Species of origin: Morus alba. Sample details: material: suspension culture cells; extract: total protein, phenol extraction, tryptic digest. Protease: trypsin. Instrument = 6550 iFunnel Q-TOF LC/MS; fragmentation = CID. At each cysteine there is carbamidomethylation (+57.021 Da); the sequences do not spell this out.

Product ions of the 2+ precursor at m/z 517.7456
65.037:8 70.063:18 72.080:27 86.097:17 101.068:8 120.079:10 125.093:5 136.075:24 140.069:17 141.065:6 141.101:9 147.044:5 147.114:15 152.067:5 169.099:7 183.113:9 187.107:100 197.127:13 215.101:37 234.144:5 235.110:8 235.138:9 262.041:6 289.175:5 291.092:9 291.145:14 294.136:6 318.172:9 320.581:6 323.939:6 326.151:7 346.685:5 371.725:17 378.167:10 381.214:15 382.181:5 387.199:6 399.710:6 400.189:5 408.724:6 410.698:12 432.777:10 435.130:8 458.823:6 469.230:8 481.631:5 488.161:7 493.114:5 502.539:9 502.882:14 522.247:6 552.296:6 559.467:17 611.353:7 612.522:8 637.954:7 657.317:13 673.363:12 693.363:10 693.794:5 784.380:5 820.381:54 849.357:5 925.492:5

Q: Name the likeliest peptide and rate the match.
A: DVYEFFSK
ID confidence: 95%
Other possibilities: n/a

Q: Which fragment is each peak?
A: {"y1": 147.11, "y2": 234.14, "y3": 381.21, "y5": 657.32, "y6": 820.38, "y6²⁺": 410.70, "b2": 215.10, "b3": 378.17, "a2": 187.11, "imm(V)": 72.08, "imm(F)": 120.08, "imm(Y)": 136.08}

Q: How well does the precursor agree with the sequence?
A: The expected m/z is 517.7451, making the error +1.0 ppm.

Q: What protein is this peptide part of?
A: RNA-binding protein 39 (L484_016527, W9QGD1, Morus notabilis), residues 226 to 233.

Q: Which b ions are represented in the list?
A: b2 and b3.

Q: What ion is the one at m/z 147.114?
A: That peak, m/z 147.114, is y1: the last residue (K), charge 1+.